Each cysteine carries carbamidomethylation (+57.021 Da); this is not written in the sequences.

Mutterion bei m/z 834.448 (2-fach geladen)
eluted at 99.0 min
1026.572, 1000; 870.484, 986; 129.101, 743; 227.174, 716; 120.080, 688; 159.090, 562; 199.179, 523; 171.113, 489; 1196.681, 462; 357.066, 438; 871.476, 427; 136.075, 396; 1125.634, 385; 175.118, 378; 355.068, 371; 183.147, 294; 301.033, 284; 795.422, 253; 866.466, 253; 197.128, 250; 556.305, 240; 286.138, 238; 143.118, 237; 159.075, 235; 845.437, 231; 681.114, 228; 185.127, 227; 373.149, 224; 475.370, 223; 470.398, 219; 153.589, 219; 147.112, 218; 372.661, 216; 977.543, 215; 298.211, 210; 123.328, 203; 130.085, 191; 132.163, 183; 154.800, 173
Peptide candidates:
  VADWAVGVPLGLEWR, probability 99%
Formula: C79H118N20O20
Explained intensity: 35%
From protein: Type II secretion system protein GspN (NITMOv2_2112, A0A0K2GCE7)
Residues: 56-70
Taxon: Nitrospira moscoviensis
Observed mass: 1666.881 Da
Order taken from the database: V1-A2, G7-V8, P9-W14
Peak identities: a2 (143.118), immonium W (159.090), b2 (171.113), y1 (175.118), b3 (286.138), internal ADW (373.149), y7 (870.484), y9 (1026.572), y10 (1125.634), y11 (1196.681)

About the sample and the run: The sample was prepared from Nitrospira moscoviensis. Sample conditions: run type: fraction series; strain: M-1; genome: NZ_CP011801.1; material: cells; medium: NOB mineral salts medium with nitrite; setting: membrane bioreactor, steady state; extract: soluble protein fraction, high pH reversed-phase fractionated; fraction: high pH fraction 8. Protease used: trypsin. Analysis was carried out on Q Exactive.